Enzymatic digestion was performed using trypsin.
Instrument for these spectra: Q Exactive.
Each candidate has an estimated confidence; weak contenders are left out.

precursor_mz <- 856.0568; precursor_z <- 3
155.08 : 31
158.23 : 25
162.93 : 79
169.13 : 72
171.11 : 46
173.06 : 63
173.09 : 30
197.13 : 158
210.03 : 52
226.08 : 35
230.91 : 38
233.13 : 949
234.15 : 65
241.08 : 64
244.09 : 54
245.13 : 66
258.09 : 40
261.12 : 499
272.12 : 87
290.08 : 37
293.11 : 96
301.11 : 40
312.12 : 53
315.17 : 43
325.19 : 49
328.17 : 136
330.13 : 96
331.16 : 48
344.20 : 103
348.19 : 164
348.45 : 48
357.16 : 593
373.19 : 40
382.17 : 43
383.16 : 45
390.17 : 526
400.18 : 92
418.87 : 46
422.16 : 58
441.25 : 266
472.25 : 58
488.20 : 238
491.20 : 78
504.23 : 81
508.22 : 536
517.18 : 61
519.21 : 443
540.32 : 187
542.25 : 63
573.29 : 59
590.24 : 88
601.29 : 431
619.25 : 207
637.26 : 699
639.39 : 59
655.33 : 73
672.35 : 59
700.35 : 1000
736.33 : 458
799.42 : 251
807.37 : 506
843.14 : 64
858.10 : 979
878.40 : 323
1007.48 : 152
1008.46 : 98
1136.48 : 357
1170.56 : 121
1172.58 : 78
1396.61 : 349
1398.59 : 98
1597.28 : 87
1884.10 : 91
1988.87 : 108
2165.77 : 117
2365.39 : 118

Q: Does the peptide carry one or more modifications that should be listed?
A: Yes; carbamidomethylation on C1 and carbamidomethylation on C20.

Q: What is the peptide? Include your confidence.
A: {"C(cam)PVMLVVGDQAPYEEAAVEC(cam)NSK": "99%"}

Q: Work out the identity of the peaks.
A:
169.13  internal PV-CO
171.11  internal AV
173.06  internal GD
197.13  internal PV
233.13  internal PY-CO
234.15  y2
244.09  internal DQ
245.13  internal ML
258.09  b2
261.12  internal PY
272.12  internal VGD
290.08  internal EC(cam)
293.11  internal YE
301.11  internal GDQ
328.17  internal PVM
330.13  internal EEA
331.16  y3-NH3
344.20  internal VML
348.19  y3
357.16  b3
390.17  internal PYE
400.18  internal VGDQ
422.16  internal YEE
441.25  internal PVML
488.20  b4
491.20  y4-NH3
504.23  y9(2+)
508.22  y4
519.21  internal PYEE
540.32  internal PVMLV
573.29  a5
590.24  internal PYEEA
601.29  b5
619.25  y5-H2O
637.26  y5
639.39  internal PVMLVV
672.35  a6
700.35  b6
736.33  y6
799.42  b7
807.37  y7
878.40  y8
1136.48  y10
1170.56  b11
1396.61  y12

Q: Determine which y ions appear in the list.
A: y2, y3, y4, y5, y6, y7, y8, y9, y10 and y12.

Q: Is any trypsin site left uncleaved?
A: Missed cleavages: none.